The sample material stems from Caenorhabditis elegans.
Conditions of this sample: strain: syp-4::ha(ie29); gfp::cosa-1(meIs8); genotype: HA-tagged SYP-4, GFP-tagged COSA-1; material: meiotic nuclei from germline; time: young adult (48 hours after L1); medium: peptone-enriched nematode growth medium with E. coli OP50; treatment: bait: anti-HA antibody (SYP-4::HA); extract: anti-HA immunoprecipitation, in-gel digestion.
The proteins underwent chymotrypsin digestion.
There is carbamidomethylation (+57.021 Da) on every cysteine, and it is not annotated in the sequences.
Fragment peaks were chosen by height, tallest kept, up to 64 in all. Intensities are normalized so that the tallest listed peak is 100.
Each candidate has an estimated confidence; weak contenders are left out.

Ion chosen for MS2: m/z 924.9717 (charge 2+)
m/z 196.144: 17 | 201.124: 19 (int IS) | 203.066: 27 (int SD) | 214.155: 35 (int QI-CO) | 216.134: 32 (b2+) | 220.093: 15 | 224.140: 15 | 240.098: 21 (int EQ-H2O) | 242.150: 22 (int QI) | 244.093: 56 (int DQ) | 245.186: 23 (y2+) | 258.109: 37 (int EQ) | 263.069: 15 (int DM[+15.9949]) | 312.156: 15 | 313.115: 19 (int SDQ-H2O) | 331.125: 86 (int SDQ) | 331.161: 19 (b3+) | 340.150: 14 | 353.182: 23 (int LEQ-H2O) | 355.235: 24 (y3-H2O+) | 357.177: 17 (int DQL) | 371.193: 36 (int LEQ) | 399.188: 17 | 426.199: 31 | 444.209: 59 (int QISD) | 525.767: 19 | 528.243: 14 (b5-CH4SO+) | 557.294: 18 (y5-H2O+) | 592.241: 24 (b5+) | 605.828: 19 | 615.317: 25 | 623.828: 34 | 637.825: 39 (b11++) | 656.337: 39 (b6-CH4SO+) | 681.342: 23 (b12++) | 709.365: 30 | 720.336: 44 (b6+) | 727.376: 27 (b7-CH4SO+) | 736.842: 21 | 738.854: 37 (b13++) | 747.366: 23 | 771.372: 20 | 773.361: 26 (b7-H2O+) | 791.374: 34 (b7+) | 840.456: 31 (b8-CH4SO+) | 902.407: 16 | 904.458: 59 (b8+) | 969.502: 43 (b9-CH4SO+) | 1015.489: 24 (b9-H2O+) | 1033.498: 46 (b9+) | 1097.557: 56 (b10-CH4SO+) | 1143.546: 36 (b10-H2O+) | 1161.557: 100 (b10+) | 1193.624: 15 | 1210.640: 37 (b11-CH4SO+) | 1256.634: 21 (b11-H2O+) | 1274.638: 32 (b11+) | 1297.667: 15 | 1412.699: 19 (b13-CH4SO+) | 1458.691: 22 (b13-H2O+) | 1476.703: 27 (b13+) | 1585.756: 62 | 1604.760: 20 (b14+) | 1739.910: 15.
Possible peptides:
#1 SKDM[+15.9949]NKALEQISDQLL: 99%
Backbone bonds with an ion: 12 of 15